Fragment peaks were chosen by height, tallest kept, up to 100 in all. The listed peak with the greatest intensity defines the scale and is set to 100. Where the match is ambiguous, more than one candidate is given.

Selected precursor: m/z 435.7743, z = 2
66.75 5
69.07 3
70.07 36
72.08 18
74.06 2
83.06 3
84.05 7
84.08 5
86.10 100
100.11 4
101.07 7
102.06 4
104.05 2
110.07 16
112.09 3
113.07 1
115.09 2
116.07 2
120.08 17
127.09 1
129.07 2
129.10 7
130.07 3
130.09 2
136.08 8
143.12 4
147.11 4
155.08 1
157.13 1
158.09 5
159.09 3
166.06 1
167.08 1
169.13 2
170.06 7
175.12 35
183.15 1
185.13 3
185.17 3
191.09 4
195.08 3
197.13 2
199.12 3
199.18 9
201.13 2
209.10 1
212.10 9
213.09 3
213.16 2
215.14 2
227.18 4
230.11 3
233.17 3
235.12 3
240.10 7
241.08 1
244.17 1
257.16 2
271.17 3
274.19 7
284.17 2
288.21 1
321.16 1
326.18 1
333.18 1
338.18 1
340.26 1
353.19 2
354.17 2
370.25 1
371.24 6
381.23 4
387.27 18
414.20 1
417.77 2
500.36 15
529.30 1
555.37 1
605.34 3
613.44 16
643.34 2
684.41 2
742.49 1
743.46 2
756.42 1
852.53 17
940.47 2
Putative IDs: {"QELLLVR": 0.99}
Mods: none | Chemical formula: C39H71N11O11 | Calculated monoisotopic mass: 869.5335 Da | Matched intensity: 53% | Bonds covered: 6 of 6 | Protein: asparagine synthase (glutamine-hydrolyzing) (asnO2, A0ABY3YU25) | Organism: Streptomyces rimosus | Neutral mass: 869.534 Da
Assignments: [(72.08, "imm V"), (84.05, "imm E-H2O"), (86.10, "imm L/I"), (101.07, "a1"), (102.06, "imm E"), (112.09, "imm R-NH3"), (158.09, "y1-NH3"), (175.12, "y1"), (185.17, "internal LV-CO"), (199.18, "internal LL-CO"), (213.16, "internal LV"), (227.18, "internal LL"), (230.11, "a2"), (240.10, "b2-H2O"), (241.08, "b2-NH3"), (257.16, "y2-NH3"), (274.19, "y2"), (340.26, "internal LLL"), (353.19, "b3-H2O"), (354.17, "b3-NH3"), (370.25, "y3-NH3"), (387.27, "y3"), (500.36, "y4"), (613.44, "y5"), (742.49, "y6")]

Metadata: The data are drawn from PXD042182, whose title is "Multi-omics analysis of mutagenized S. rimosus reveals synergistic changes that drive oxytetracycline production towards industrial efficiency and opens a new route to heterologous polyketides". The sample was sourced from Streptomyces rimosus subsp. rimosus. The sample was digested using trypsin. The mass spectrometer was Q Exactive HF. Processing: isotope clusters collapsed and converted to charge 1; other peaks left as measured.